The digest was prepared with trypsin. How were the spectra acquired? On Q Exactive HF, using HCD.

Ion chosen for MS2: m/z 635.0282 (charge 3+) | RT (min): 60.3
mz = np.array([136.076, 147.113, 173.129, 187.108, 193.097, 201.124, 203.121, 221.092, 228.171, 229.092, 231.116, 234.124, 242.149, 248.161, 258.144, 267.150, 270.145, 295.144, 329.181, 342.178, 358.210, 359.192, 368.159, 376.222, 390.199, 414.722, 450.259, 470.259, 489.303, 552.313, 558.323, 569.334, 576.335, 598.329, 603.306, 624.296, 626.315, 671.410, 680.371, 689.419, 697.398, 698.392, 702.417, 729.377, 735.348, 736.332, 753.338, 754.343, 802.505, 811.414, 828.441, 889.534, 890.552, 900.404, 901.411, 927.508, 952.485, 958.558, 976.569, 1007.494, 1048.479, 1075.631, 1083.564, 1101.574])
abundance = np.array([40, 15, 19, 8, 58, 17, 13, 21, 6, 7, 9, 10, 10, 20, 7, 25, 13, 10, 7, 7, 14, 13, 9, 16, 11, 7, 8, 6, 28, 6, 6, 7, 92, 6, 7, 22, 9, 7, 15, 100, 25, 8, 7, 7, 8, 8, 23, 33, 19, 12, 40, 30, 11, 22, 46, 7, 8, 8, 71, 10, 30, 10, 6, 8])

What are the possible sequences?
VKNNLQMVSSLLSLQTK, confident, 99%

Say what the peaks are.
689.419: y6
576.335: y5
976.569: y9
828.441: b7
889.534: y8
489.303: y4
697.398: b6
248.161: y2
802.505: y7
173.129: SL-CO internal
201.124: SL internal
376.222: y3
680.371: b6-NH3
147.113: y1
358.210: y3-H2O
359.192: y3-NH3
203.121: MV-CO internal
811.414: b7-NH3
1075.631: y10
242.149: LQ internal
231.116: MV internal
1101.574: b10
958.558: y9-H2O
187.108: VS internal
329.181: SLQ internal
414.722: b7 2+
229.092: NN internal
671.410: y6-H2O
342.178: NNL internal
927.508: b8
569.334: b5
558.323: y5-H2O
552.313: b5-NH3
228.171: b2
1083.564: b10-H2O
Likely also present: GYFFESFNEK (2+), giving b2 221.092, b3 368.159, y3 390.199, y5 624.296, y6 753.338, y7 900.404